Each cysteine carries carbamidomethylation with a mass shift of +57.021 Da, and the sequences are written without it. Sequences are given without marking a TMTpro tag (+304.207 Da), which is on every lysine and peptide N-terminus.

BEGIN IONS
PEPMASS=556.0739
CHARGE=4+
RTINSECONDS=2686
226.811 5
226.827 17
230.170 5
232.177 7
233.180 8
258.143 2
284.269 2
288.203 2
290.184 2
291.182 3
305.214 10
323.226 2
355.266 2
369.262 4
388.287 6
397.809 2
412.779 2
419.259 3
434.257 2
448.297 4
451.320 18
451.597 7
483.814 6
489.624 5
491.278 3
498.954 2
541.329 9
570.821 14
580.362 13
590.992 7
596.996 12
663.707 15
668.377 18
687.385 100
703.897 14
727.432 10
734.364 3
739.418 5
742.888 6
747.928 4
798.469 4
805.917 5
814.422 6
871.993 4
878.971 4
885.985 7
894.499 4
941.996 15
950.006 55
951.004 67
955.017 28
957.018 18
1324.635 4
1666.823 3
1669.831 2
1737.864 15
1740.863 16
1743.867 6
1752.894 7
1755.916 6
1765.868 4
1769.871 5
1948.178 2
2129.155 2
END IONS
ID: KSAADRDAAFEK
Probability correct: 0.99
PTMs: only the fixed ones
Error: -0.9 ppm
Explained intensity: 26%
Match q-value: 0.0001
Observed mass: 2220.266 Da
Order not fixed by the main ion series: R6-D7
Peak annotations:
y1: 451.320
y2: 580.362
y3: 727.432
y4: 798.469
y7^2: 570.821
y11^2: 742.888
b1^2: 369.262
b2^2: 412.779
b3^2: 448.297
b4^2: 483.814
b5^2: 541.329
b7^3: 451.597
b9^2: 747.928
b9^3: 498.954
b11^2: 885.985
b11^3: 590.992
b7-17^2: 668.377
b8-17^2: 703.897
b9-17^2: 739.418
whole tag: 305.214

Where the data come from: Protease: trypsin. Instrument used: Orbitrap Fusion Lumos.